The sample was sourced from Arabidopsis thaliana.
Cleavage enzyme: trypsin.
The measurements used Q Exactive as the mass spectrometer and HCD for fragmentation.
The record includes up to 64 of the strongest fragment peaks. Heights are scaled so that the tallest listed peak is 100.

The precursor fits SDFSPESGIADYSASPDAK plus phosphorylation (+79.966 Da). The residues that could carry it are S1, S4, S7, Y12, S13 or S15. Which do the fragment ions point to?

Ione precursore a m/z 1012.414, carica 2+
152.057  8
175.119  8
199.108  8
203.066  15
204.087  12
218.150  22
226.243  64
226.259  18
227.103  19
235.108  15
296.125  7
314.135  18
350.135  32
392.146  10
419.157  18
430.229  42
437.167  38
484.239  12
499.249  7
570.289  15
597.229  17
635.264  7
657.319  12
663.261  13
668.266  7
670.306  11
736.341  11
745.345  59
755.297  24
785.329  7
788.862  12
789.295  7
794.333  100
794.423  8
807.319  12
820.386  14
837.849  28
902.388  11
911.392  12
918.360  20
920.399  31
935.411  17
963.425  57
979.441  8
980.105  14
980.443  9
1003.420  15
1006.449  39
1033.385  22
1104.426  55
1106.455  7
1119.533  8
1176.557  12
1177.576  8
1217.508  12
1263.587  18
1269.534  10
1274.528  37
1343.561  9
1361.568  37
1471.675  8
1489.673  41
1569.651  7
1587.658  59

Compatible with y5 at 597.229 and y6 at 668.266: S15. Not compatible: S13. Localization to S15 is in line with y5 at 597.229, y7 at 755.297 and b12 at 1269.534; localization to Y12 is not. The observation of b9 at 920.399, y10 at 1104.426 and y12 at 1274.528 is consistent with S15 and inconsistent with S7. The answer is S15, corresponding to SDFSPESGIADYSAS(+79.97)PDAK.

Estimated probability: 99%
Peak annotations: internal PE-CO (199.11), b2 (203.07), y2 (218.15), internal PE (227.10), internal FS (235.11), internal SPE-H2O (296.13), internal SPE (314.14), b3 (350.14), b4-H2O (419.16), y4 (430.23), b4 (437.17), internal PESGI (484.24), y5-H3PO4 (499.25), y6-H3PO4 (570.29), y5 (597.23), a6 (635.26), y7-H3PO4 (657.32), b6 (663.26), y6 (668.27), y15-H3PO4(2+) (745.35), y7 (755.30), y15-H2O(2+) (785.33), y16-H3PO4(2+) (788.86), y15(2+) (794.33), b8 (807.32), y8-H3PO4 (820.39), y16(2+) (837.85), b9-H2O (902.39), y8 (918.36), b9 (920.40), y9-H3PO4 (935.41), precursor-H3PO4(2+) (963.43), y10-H3PO4 (1006.45), y9 (1033.39), y10 (1104.43), b11 (1106.46), y11-H3PO4 (1119.53), y12-H3PO4 (1176.56), y11 (1217.51), y13-H3PO4 (1263.59), b12 (1269.53), y12 (1274.53), y13-H2O (1343.56), y13 (1361.57), y15-H3PO4 (1489.67), y15-H2O (1569.65), y15 (1587.66)